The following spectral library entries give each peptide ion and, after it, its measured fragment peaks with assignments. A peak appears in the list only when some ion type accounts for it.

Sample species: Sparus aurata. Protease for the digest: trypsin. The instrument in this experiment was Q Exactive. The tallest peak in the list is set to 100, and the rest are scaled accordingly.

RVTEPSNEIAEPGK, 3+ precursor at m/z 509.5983
120.081 7 (b2-NH3++)
129.102 17 (y1-H2O)
130.086 9 (y1-NH3)
147.113 18 (y1)
173.092 6 (internal AE-CO)
185.092 4 (internal PS)
186.124 4 (y2-H2O)
201.087 4 (internal AE)
204.134 13 (y2)
215.139 9 (internal EI-CO)
226.082 5 (internal NE-H2O)
243.134 3 (internal EI)
244.093 7 (internal NE)
256.176 4 (b2)
283.176 5 (y3-H2O)
301.187 100 (y3)
357.224 7 (b3)
412.219 12 (y4-H2O)
428.177 4 (internal EPSN)
430.230 6 (y4)
457.222 4 (b8++)
458.271 9 (a4)
486.267 65 (b4)
501.266 34 (y5)
614.350 14 (y6)
642.356 6 (a6)
652.340 15 (b6-H2O)
670.351 14 (b6)
756.400 3 (a7)
784.394 19 (b7)
857.433 3 (y8)
885.442 8 (a8)
895.426 3 (b8-H2O)
896.408 5 (b8-NH3)
913.436 20 (b8)
Posterior probability: 99%

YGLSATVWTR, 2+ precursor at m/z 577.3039
86.097 100 (imm(L/I))
136.075 83 (imm(Y))
175.118 18 (y1)
193.097 11 (a2)
221.091 45 (b2)
258.144 8 (internal GLS)
462.244 24 (y3)
561.311 23 (y4)
662.358 27 (y5)
715.382 11 (y6-H2O)
733.396 38 (y6)
820.430 65 (y7)
933.508 10 (y8)
990.527 14 (y9)
Posterior probability: 99%

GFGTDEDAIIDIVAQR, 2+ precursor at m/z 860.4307
120.081 71 (imm(F))
177.102 25 (a2)
205.097 39 (b2)
286.151 20 (y2-NH3)
473.283 40 (y4)
586.368 37 (y5)
701.394 55 (y6)
814.475 100 (y7)
927.559 62 (y8)
998.602 38 (y9)
1113.624 69 (y10)
1357.704 31 (y12)
Posterior probability: 99%